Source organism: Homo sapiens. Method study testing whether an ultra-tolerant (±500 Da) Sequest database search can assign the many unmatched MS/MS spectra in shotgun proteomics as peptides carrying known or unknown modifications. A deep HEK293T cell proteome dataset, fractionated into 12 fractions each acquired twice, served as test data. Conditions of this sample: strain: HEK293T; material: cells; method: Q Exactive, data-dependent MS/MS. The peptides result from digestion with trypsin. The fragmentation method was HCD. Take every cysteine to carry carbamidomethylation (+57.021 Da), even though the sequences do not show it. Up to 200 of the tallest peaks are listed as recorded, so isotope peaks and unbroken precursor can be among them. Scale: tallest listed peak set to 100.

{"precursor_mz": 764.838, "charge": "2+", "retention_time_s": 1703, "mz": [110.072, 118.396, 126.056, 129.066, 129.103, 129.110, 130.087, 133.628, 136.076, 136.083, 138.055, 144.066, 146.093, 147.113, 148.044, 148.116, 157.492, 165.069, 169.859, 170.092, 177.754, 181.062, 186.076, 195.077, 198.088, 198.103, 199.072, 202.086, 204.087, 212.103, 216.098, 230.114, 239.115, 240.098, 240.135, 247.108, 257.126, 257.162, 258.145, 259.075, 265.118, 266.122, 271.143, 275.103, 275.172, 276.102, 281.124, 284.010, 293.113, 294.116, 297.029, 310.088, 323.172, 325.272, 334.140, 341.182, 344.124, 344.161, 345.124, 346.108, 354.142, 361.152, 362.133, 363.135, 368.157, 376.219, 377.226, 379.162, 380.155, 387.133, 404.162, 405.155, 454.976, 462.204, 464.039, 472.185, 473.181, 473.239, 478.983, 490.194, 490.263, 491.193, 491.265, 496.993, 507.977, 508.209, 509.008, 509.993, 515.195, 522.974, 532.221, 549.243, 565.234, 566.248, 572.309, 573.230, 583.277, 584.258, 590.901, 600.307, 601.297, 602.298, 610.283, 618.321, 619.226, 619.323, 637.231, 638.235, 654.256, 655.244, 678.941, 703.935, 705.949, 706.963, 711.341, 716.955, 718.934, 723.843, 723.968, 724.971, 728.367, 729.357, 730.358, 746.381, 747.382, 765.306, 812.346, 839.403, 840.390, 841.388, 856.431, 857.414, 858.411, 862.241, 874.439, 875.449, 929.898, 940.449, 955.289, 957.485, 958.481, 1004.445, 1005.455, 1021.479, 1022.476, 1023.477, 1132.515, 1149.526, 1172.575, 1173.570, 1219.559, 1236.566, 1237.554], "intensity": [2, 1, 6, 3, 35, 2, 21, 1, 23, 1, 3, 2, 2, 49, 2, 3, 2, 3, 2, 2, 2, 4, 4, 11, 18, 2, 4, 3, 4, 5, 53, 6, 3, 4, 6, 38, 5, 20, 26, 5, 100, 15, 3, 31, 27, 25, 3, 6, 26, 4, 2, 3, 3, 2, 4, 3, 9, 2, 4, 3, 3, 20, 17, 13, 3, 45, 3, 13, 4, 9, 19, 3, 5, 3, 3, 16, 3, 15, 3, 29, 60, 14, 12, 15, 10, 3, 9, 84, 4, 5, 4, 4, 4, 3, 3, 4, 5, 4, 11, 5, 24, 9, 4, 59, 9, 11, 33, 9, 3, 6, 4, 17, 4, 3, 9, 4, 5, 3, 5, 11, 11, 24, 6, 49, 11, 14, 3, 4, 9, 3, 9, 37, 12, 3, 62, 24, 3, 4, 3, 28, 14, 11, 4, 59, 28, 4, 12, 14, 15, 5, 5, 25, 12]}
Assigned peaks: 129.10 -> y1-H2O | 130.09 -> y1-NH3 | 136.08 -> Y immonium | 147.11 -> y1 | 148.12 -> y1+i | 198.09 -> SQ-H2O internal | 212.10 -> TQ-H2O internal | 216.10 -> SQ internal | 230.11 -> TQ internal | 257.13 -> QQ internal | 257.16 -> y2-H2O | 258.15 -> y2-NH3 | 265.12 -> a2 | 266.12 -> a2+i | 275.10 -> b2-H2O | 275.17 -> y2 | 276.10 -> QM[Oxidation] internal | 293.11 -> b2 | 294.12 -> b2+i | 345.12 -> SQM[Oxidation]-H2O internal | 361.15 -> YSQ-H2O internal | 362.13 -> b3-H2O | 363.14 -> SQM[Oxidation] internal | 376.22 -> y3 | 377.23 -> y3+i | 379.16 -> YSQ internal | 404.16 -> QM[Oxidation]Q internal | 473.24 -> y4-NH3 | 490.19 -> b4-H2O | 490.26 -> y4 | 491.19 -> SQM[Oxidation]Q internal | 491.27 -> y4+i | 508.21 -> b4 | 532.22 -> QM[Oxidation]QQ internal | 600.31 -> y5-H2O | 601.30 -> y5-NH3 | 602.30 -> y5-NH3+i | 618.32 -> y5 | 619.32 -> y5+i | 637.23 -> b5-H2O | 638.24 -> b5-H2O+i | 655.24 -> b5 | 728.37 -> y6-H2O | 729.36 -> y6-NH3 | 730.36 -> y6-NH3+i | 746.38 -> y6 | 747.38 -> y6+i | 856.43 -> y7-H2O | 857.41 -> y7-NH3 | 858.41 -> y7-NH3+i | 874.44 -> y7 | 875.45 -> y7+i | 1004.45 -> y8-NH3 | 1005.46 -> y8-NH3+i | 1021.48 -> y8 | 1022.48 -> y8+i | 1023.48 -> y8+2i | 1132.52 -> y9-NH3 | 1149.53 -> y9 | 1172.58 -> y10-CH4SO | 1173.57 -> y10-CH4SO+i | 1236.57 -> y10
Ranked matches: {"EYSQM[Oxidation]QQQNTQK": "very high, 99%"}
Modified residues: oxidation on M5; Backbone bonds with an ion: 10 of 11; Neutral mass: 1527.661 Da; Order not shown by the fragments: E1-Y2